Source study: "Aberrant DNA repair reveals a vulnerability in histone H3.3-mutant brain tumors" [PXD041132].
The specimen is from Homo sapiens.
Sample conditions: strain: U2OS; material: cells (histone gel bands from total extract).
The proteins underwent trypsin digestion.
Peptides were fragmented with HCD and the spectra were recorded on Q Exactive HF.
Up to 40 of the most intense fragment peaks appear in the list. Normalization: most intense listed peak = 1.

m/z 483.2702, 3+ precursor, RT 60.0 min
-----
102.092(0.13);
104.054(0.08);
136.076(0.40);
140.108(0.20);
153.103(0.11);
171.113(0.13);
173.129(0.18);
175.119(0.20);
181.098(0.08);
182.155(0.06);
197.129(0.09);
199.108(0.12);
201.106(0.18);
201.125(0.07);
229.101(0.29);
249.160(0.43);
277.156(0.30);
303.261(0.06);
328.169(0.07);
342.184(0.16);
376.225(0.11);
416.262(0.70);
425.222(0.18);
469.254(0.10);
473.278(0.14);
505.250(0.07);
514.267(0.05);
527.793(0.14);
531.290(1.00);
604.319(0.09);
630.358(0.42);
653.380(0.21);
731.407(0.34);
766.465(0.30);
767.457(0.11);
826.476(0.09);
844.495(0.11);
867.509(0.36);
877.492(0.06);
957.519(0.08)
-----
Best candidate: YIVPMLTVDGK[Propionyl]R - fairly confident
PTMs: propionylation on K11
Precursor mass error: -1.2 ppm
Bonds covered: 9 of 11
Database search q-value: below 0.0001
Organism: Homo sapiens
Order taken from the database: Y1-I2, G10-K11
Assigned peaks: imm(M) (104.05), imm(Y) (136.08), internal TV-CO (173.13), y1 (175.12), internal VP (197.13), internal PM-CO (201.11), internal TV (201.13), internal PM (229.10), a2 (249.16), b2 (277.16), internal VPM (328.17), internal PML (342.18), b3 (376.23), y3 (416.26), b4 (473.28), y4-NH3 (514.27), y9-H2O++ (527.79), y4 (531.29), b5 (604.32), y5 (630.36), y6 (731.41), y7-H2O (826.48), y7 (844.50), y8-H2O (957.52)